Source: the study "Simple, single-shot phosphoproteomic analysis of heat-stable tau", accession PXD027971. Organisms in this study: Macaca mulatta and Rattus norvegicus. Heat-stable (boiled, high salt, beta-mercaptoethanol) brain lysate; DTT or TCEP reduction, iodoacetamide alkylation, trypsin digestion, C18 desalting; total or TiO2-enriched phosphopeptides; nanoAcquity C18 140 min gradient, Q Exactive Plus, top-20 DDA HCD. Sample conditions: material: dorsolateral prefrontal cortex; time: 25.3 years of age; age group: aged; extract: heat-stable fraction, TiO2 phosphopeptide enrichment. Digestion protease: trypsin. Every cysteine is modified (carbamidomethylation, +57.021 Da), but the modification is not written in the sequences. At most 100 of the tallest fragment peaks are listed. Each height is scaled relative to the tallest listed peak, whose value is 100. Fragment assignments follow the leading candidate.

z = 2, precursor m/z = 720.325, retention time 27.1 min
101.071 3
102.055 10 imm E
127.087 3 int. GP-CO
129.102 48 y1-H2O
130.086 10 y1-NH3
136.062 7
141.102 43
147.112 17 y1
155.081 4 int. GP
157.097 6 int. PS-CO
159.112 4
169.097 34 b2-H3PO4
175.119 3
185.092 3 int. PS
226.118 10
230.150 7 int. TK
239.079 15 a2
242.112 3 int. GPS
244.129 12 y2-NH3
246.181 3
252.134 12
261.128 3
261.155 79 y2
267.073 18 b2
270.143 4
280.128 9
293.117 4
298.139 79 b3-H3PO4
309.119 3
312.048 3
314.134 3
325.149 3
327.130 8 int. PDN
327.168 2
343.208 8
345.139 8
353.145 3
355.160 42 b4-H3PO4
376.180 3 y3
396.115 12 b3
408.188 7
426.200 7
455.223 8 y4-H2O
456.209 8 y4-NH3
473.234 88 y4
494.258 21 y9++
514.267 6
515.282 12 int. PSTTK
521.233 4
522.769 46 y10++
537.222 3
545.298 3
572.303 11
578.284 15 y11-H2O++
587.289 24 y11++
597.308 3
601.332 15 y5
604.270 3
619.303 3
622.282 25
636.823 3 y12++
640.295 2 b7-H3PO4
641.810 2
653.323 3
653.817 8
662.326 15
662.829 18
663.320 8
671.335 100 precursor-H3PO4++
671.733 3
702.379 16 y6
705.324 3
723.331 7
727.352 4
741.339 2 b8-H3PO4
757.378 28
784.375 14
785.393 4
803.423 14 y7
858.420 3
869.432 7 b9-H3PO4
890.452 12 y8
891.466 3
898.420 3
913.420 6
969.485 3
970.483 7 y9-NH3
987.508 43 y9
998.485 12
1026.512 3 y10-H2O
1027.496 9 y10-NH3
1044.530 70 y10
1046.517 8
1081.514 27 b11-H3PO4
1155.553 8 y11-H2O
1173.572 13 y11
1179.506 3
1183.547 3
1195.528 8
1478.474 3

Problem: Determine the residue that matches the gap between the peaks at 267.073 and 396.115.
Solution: With a residue mass of 129.043, glutamate (E) matches the gap of 129.042.

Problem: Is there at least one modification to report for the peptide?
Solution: Yes, this peptide has phosphorylation on S1.

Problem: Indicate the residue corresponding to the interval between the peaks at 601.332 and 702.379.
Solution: The gap is 101.047, which matches threonine (T), residue mass 101.048.

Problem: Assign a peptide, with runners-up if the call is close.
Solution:
* S[Phospho]VEGPSTTKPDNK [99%]